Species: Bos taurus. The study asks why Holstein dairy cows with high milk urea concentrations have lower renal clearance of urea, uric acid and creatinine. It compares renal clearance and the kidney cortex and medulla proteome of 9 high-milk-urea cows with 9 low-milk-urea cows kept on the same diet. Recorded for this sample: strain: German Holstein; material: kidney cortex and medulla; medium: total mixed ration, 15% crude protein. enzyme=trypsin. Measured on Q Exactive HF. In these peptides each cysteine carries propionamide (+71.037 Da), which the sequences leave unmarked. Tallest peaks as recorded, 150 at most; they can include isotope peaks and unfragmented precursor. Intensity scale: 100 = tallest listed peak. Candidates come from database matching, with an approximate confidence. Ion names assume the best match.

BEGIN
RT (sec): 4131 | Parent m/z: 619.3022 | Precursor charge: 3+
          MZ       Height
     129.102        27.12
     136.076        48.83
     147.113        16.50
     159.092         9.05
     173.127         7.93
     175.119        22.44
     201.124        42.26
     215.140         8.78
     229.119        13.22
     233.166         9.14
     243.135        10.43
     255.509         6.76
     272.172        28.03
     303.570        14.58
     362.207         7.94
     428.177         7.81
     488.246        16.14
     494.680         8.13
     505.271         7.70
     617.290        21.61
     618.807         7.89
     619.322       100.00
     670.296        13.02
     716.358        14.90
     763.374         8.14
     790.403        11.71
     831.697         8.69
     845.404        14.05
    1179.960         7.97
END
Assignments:
  175.12 y1
  272.17 y2
  488.25 y4
  617.29 y5
  716.36 y6
  845.40 y7
  229.12 b2
  201.12 a2
  215.14 internal-EI-CO
  243.14 internal-EI
  428.18 internal-PSAGD
Likeliest peptide: DLPSAGDEILEVESEPR
Estimated confidence: 90%
Modifications: none
Formula: C78H126N20O32
Intensity explained: 38%
Cleavages seen: 7 of 16
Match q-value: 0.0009
Protein match: Translation initiation factor IF-2, mitochondrial (MTIF2, P46198)
Protein positions: 423-439
Protein's organism: Bos taurus
Observed mass: 1854.885 Da
Order not shown by the fragments: D1-L2, P3-L10, S14-E15